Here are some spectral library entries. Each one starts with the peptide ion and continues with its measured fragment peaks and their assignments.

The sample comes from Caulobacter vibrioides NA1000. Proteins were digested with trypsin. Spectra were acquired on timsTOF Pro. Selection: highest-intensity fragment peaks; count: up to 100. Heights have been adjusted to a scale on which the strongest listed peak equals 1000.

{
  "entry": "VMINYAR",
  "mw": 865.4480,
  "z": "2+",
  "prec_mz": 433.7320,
  "msms": {"636.348": [1000, "y(5)"],"767.395": [979, "y(6)"],"523.267": [690, "y(4)"],"622.330": 435,"339.807": 293,"392.199": [179, "y(3)-NH3"],"668.356": 173,"273.087": 168,"784.385": 164,"409.221": [162, "y(3)"],"231.114": [160, "b(2)"],"463.169": 160,"359.177": [154, "int MIN"],"451.203": 148,"506.236": [148, "y(4)-NH3"],"534.241": 141,"509.259": 135,"425.222": [125, "parent-NH3++"],"324.165": 123,"428.278": 121,"409.237": 116,"563.285": 116,"767.364": 116,"552.316": 114,"524.259": 108,"428.294": 106,"519.188": 106,"203.120": [102, "a(2)"],"644.322": 100,"735.365": 100,"428.265": 98,"403.234": 96,"871.449": 96,"610.302": 94,"560.271": 91,"735.318": 91,"812.426": 91,"291.137": 89,"580.363": 89,"248.108": 87,"355.803": 85,"583.389": 85,"577.300": 81,"660.367": 77,"498.205": 67,"624.321": 44,"656.360": 35,"368.739": 33,"740.389": 33,"636.647": 27}
}
Reliability: 99%

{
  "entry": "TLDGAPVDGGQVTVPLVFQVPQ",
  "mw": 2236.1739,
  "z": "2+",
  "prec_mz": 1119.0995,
  "msms": {"244.128": [1000, "y(2)"],"927.530": [624, "y(8)"],"684.408": [591, "int PLVFQV"],"1994.057": [497, "b(20)"],"585.340": [467, "int PLVFQ"],"1310.658": [417, "b(14)"],"1292.647": [253, "b(14)-H2O"],"1619.870": [237, "b(17)"],"618.324": [182, "y(5)"],"343.196": [177, "y(3)"],"1110.542": [171, "b(12)"],"653.335": 133,"1766.935": [121, "b(18)"],"1520.797": [120, "b(16)"],"458.224": [115, "b(5)"],"375.202": [115, "int VFQ"],"310.213": [102, "int VPL"],"471.253": [101, "y(4)"],"884.523": 90,"853.443": 89,"1536.843": 72,"1011.479": [67, "b(11)"],"474.306": 65,"1894.000": 62,"783.476": 60,"1212.594": 59,"276.134": [56, "int FQ"],"440.213": [55, "b(5)-H2O"],"866.510": 53,"882.417": 52,"1193.582": [51, "b(13)-H2O"],"457.280": [50, "int PLVF"],"1127.648": [50, "y(10)"],"1976.042": [48, "b(20)-H2O"],"554.261": 46,"769.368": [44, "b(8)"],"1078.521": 44,"717.398": [44, "y(6)"],"656.411": 43,"1407.714": [42, "b(15)"],"785.453": 40,"327.129": 39,"2237.041": 39,"760.405": 39,"1211.588": [39, "b(13)"],"736.363": 35,"430.233": [34, "a(5)"],"1027.597": [32, "y(9) isotope"],"835.434": 32,"1026.591": [31, "y(9)"],"983.603": 31,"1093.519": [30, "b(12)-NH3"],"825.390": 28,"227.102": [28, "y(2)-NH3"],"981.494": 26,"896.412": 26,"345.141": 24,"636.334": [23, "b(7)-H2O"],"556.342": 22,"667.383": 22,"1225.705": 22,"1601.860": [22, "b(17)-H2O"],"626.349": 21,"910.495": [21, "y(8)-NH3"],"1274.621": 20,"1275.642": 20,"1096.520": 20,"1169.643": 20,"426.202": [20, "int PVDGG"],"1114.548": 20,"1013.561": 19,"526.269": 19,"597.299": 19,"682.323": 18,"639.388": 18,"1820.017": 18,"754.375": 18,"567.309": 18,"1664.898": [17, "y(16)-H2O"],"639.310": 17,"1162.650": 17,"654.317": 16,"1964.284": 16,"1282.662": [16, "a(14)"],"453.242": [16, "y(4)-H2O"],"443.224": 15,"951.499": 15,"1093.638": 15,"978.448": 14,"1092.530": [14, "b(12)-H2O"],"1141.625": 14,"994.474": 14,"898.542": 14,"606.299": 14,"656.354": 14,"818.414": 14,"867.453": 14,"1591.862": [13, "a(17)"],"460.237": 13,"965.591": 13}
}
Reliability: 99%

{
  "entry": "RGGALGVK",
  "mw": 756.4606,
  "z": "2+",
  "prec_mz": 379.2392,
  "msms": {"512.293": [1000, "b(6)"],"583.367": [884, "a(7)"],"484.298": [438, "a(6)"],"427.278": [247, "a(5)"],"342.187": [230, "b(4)"],"314.191": [184, "a(4)"],"566.340": 168,"455.272": [143, "b(5)"],"410.251": 134,"495.268": [129, "b(6)-NH3"],"611.363": [114, "b(7)"],"467.271": 110,"297.165": 90,"628.379": 75,"757.469": [71, "parent"],"438.245": [51, "b(5)-NH3"],"325.161": [47, "b(4)-NH3"],"468.303": 40,"439.276": 40,"451.278": 37,"271.152": [32, "b(3)"],"254.122": [29, "b(3)-NH3"],"601.367": [22, "y(7)"],"283.140": 22,"303.200": [22, "y(3)"],"454.285": 21,"530.304": 20,"450.244": 20,"472.295": 19,"494.280": [18, "b(6)-H2O"],"422.251": 16,"309.166": 13,"226.127": 12,"324.177": [12, "b(4)-H2O"],"337.162": 11,"594.334": [11, "b(7)-NH3"],"612.345": 11,"567.367": 10,"381.190": 10}
}
Reliability: 99%